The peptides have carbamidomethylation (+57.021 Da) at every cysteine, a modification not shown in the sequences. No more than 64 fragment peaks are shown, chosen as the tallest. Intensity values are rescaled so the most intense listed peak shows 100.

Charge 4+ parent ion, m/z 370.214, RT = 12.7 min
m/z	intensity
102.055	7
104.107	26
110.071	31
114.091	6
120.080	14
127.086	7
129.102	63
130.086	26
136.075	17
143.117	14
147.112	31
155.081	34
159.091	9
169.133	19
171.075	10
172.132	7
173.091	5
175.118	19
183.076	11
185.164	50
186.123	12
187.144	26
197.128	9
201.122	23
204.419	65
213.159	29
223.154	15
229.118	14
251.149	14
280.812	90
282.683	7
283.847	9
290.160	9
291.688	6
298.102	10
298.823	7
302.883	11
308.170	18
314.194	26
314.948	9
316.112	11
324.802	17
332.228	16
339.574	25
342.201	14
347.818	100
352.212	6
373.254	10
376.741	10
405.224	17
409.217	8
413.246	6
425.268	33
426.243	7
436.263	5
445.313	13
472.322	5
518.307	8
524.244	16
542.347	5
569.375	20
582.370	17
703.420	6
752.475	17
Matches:
  IVEADTPGIHIGKK (prob. 99%)
Elemental formula: C66H112N18O20
Calculated mass: 1476.8300 Da
Intensity explained: 37%
Backbone bonds with an ion: 8 of 13
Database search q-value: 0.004
Protein: Medium-chain specific acyl-CoA dehydrogenase, mitochondrial (Acadm, P45952)
Position in protein: 223-236
Species: Mus musculus
Fragment matches:
102.055	7	Imm-E
104.107	26	unassigned
110.071	31	Imm-H
114.091	6	unassigned
120.080	14	unassigned
127.086	7	unassigned
129.102	63	y1-18
130.086	26	y1-17
136.075	17	unassigned
143.117	14	unassigned
147.112	31	y1
155.081	34	unassigned
159.091	9	unassigned
169.133	19	unassigned
171.075	10	unassigned
172.132	7	unassigned
173.091	5	unassigned
175.118	19	unassigned
183.076	11	unassigned
185.164	50	a2
186.123	12	unassigned
187.144	26	unassigned
197.128	9	unassigned
201.122	23	unassigned
204.419	65	unassigned
213.159	29	b2
223.154	15	unassigned
229.118	14	unassigned
251.149	14	unassigned
280.812	90	unassigned
282.683	7	unassigned
283.847	9	y8^3
290.160	9	unassigned
291.688	6	y5^2
298.102	10	int. EAD-18
298.823	7	unassigned
302.883	11	unassigned
308.170	18	int. GIH
314.194	26	unassigned
314.948	9	unassigned
316.112	11	int. EAD
324.802	17	unassigned
332.228	16	y3
339.574	25	unassigned
342.201	14	b3
347.818	100	unassigned
352.212	6	unassigned
373.254	10	unassigned
376.741	10	y7^2
405.224	17	int. PGIH
409.217	8	unassigned
413.246	6	unassigned
425.268	33	y8^2
426.243	7	unassigned
436.263	5	int. HIGK
445.313	13	y4
472.322	5	unassigned
518.307	8	int. PGIHI
524.244	16	unassigned
542.347	5	unassigned
569.375	20	unassigned
582.370	17	y5
703.420	6	unassigned
752.475	17	y7

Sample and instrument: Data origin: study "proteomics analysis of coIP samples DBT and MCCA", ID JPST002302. Species: Mus musculus. The sample: treatment: anti-DBT antibody pull-down. Proteins were subjected to digestion with trypsin. Fragment spectra were generated by HCD and measured on Q Exactive.